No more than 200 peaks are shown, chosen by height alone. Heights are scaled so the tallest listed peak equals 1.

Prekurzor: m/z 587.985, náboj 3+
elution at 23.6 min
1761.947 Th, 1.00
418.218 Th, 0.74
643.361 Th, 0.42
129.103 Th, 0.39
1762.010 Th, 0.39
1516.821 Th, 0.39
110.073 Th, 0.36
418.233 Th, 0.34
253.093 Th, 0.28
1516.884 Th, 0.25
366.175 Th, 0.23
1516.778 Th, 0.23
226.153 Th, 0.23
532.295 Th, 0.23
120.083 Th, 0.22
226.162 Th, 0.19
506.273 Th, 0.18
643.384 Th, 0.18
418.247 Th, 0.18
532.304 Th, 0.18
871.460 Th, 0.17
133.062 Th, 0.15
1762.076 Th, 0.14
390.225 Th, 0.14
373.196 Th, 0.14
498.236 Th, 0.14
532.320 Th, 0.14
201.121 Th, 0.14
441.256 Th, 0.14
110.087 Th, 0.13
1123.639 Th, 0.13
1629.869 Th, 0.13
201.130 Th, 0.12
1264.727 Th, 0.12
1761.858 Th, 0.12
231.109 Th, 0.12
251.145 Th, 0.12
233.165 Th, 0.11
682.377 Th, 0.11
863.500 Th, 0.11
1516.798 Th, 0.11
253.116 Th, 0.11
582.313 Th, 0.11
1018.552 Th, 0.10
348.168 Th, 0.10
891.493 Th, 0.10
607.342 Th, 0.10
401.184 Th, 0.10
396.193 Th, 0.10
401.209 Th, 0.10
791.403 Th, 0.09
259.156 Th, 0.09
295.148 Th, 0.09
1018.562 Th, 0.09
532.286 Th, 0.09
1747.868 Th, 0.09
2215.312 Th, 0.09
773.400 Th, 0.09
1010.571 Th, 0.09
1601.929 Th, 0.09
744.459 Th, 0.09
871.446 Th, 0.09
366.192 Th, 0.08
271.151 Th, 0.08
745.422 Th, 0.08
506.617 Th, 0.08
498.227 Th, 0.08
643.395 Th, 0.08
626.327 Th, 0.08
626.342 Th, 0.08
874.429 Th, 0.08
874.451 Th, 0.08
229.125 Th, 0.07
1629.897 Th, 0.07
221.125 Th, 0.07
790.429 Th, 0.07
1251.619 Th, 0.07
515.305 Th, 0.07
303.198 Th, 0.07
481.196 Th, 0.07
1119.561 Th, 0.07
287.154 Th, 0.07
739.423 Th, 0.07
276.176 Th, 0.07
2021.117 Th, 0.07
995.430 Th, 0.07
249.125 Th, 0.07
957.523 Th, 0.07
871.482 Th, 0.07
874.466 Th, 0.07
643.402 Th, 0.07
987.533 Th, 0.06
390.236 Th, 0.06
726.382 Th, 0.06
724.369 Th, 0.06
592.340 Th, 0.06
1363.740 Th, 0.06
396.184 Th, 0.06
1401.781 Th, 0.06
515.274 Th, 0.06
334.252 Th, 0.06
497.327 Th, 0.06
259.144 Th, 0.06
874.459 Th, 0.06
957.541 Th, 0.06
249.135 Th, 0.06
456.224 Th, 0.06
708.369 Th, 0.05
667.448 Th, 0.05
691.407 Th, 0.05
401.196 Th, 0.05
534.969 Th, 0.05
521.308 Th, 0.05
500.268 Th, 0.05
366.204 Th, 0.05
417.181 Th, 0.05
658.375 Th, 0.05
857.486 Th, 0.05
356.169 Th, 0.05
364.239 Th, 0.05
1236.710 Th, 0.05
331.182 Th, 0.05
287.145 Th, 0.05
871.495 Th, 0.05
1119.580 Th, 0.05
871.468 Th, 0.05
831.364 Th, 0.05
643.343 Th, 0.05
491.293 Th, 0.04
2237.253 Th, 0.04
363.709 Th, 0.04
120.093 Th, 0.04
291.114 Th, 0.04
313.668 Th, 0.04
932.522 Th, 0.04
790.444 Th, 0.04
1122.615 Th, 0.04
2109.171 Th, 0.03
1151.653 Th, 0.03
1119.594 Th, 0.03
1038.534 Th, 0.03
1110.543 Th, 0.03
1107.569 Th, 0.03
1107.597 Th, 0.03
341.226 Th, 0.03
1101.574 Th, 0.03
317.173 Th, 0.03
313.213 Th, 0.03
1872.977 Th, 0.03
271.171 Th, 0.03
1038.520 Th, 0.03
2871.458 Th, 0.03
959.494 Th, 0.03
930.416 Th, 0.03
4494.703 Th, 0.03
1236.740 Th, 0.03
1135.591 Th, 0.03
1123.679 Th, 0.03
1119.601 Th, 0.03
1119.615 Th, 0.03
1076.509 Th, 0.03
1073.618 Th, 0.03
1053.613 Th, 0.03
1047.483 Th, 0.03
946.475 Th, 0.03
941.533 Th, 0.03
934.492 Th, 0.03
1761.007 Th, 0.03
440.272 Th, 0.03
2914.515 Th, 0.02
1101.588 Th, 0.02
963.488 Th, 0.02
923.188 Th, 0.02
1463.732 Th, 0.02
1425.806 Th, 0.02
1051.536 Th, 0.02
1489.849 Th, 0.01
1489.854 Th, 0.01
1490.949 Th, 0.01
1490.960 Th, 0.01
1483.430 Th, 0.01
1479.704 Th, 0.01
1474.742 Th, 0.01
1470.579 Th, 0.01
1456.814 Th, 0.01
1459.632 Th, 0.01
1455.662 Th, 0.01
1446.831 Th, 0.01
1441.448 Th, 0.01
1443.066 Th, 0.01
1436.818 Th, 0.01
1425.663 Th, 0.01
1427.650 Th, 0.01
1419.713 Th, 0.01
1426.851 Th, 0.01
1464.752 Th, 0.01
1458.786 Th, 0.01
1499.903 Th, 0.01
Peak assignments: H immonium = 110.073 | F immonium = 120.083 | y_1+ = 133.062 | y_2-NH3+ = 229.125 | b_4-H2O++ = 249.125 | a_2+ = 276.176 | b_2-NH3+ = 287.154 | b_5-NH3++ = 313.668 | b_6-H2O++ = 363.709 | int. ILH = 364.239 | int. LHD = 366.175 | a_3+ = 390.225 | int. TFF = 396.193 | b_3-NH3+ = 401.184 | b_3+ = 418.218 | y_4-NH3+ = 481.196 | y_4+ = 498.227 | b_4-NH3+ = 498.236 | b_4+ = 515.274 | int. FFIL = 521.308 | parent-NH3+++ = 582.313 | b_5-NH3+ = 626.342 | b_5+ = 643.361 | b_6-H2O+ = 726.382 | a_7+ = 863.500 | y_7+ = 871.460 | b_7-NH3+ = 874.451 | b_7+ = 891.493 | a_8+ = 1010.571 | y_8+ = 1018.552 | b_8+ = 1038.534 | y_9-H2O+ = 1101.574 | y_9+ = 1119.561 | a_9+ = 1123.639 | b_9+ = 1151.653 | a_10+ = 1236.740 | b_10+ = 1264.727 | b_11+ = 1401.781 | y_12+ = 1458.786 | b_12+ = 1516.798 | b_13+ = 1629.897 | parent+ = 1761.947
Peptide call: RFNPKTFFILHDIN
Confidence: near certain
Molecular formula: C84H124N22O20
Theoretical neutral mass: 1760.9362 Da
Explained intensity: 34%
Backbone bonds with an ion: 12 of 13
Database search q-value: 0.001
Measured neutral mass: 1760.933 Da
Order taken from the database: R1-F2

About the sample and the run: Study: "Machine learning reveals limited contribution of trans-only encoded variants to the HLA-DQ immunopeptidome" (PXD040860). The specimen is from Homo sapiens. Recorded for this sample: run type: fraction series; strain: IHW09072; material: HLA-homozygous B lymphoblastoid cells; medium: RPMI with 15% fetal bovine serum and sodium pyruvate; extract: HLA-DQ-bound peptides (SPVL3 antibody affinity eluate); fraction: RP-HPLC fraction 24. Prep note: protease digestion skipped. Spectra from TripleTOF 5600.